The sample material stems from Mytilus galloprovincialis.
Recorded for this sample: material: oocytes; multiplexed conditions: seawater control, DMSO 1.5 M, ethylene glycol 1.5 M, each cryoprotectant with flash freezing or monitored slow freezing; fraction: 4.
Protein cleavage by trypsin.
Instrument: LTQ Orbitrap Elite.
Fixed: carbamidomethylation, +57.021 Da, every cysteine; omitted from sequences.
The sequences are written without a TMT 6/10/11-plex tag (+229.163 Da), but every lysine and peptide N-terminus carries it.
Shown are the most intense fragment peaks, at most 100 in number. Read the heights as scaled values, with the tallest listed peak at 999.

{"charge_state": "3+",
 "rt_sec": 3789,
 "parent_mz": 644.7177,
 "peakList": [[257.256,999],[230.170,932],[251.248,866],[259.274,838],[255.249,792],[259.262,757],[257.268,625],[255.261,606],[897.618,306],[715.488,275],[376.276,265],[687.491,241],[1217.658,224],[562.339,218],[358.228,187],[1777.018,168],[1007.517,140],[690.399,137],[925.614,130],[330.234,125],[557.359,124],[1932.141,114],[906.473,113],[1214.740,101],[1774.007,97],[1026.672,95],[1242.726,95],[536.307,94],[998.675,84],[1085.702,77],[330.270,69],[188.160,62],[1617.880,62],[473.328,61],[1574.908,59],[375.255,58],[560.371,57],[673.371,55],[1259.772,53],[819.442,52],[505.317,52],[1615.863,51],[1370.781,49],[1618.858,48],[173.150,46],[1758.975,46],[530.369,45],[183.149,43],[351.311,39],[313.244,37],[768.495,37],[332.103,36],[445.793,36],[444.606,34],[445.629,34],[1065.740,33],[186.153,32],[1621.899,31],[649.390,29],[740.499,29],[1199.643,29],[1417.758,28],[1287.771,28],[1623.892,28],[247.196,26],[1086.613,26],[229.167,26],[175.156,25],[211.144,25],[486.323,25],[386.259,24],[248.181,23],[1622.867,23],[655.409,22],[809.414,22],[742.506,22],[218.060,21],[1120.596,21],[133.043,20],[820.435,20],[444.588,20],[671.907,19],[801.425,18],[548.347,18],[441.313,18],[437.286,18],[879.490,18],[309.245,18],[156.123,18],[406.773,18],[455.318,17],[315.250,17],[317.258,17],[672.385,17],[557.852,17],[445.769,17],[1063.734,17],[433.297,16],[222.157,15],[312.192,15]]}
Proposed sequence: QKPITSEQGEK [99%]
Modifications: only the fixed ones; Formula: C76[13C]12H149N18[15N]3O26; Calculated monoisotopic mass: 1931.1296 Da; Precursor error: +0.9 ppm; Share of listed intensity explained: 31%; Cleavages seen: 10 of 10; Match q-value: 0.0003; Protein match: Cell division control protein 42 (MGAL_10B017043, A0A8B6BFM8); Neutral mass: 1931.131 Da
Identified fragments: 230.17 is tag ion | 312.19 is internal-PIT | 330.23 is a1 | 358.23 is b1 | 376.28 is y1 | 406.77 is b3 2+ | 505.32 is y2 | 548.35 is b6-H2O 2+ | 557.36 is b6 2+ | 562.34 is y3 | 672.39 is y4-H2O | 673.37 is y4-NH3 | 687.49 is a2 | 690.40 is y4 | 715.49 is b2 | 801.43 is y5-H2O | 819.44 is y5 | 906.47 is y6 | 925.61 is b4 | 998.68 is a5 | 1007.52 is y7 | 1026.67 is b5 | 1120.60 is y8 | 1199.64 is y9-H2O | 1217.66 is y9 | 1574.91 is y10 | 1932.14 is parent